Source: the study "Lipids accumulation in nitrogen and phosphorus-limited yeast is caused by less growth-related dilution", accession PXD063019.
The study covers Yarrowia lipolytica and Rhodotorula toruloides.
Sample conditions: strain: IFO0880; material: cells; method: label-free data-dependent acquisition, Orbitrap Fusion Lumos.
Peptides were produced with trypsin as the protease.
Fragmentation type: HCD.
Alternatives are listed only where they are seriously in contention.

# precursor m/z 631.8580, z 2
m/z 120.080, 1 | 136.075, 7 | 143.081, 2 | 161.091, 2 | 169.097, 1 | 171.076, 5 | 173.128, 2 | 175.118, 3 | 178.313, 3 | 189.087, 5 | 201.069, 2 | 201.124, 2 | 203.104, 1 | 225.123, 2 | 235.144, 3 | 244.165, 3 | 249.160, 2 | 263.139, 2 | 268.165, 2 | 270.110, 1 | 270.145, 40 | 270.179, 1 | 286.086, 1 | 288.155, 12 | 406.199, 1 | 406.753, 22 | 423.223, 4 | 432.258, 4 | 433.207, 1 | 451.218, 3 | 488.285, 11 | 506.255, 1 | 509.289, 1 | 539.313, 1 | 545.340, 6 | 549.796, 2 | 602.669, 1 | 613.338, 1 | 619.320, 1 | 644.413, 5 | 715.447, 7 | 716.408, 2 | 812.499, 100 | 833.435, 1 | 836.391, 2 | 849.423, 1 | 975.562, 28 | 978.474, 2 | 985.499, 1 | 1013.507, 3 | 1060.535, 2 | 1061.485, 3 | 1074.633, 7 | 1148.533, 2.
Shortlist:
1. STVYPAVLSAVR - almost certain
Chemical formula: C57H95N15O17 | Theoretical neutral mass: 1261.7030 Da | Matched intensity: 86% | Bond coverage: 8 of 11 | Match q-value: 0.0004 | Observed mass: 1261.701 Da | Order not fixed by the main ion series: S1-T2, S9-V11
Peak labels: 136.08 -> imm(Y); 161.09 -> a2; 169.10 -> int. PA; 171.08 -> b2-H2O; 173.13 -> int. TV-CO; 175.12 -> y1; 189.09 -> b2; 201.12 -> int. TV; 235.14 -> int. VY-CO; 263.14 -> int. VY; 268.17 -> int. PAV; 270.15 -> b3-H2O; 288.16 -> b3; 406.75 -> y8^2+; 423.22 -> a4; 432.26 -> y4; 433.21 -> b4-H2O; 451.22 -> b4; 488.29 -> y9^2+; 545.34 -> y5; 644.41 -> y6; 715.45 -> y7; 812.50 -> y8; 975.56 -> y9; 1074.63 -> y10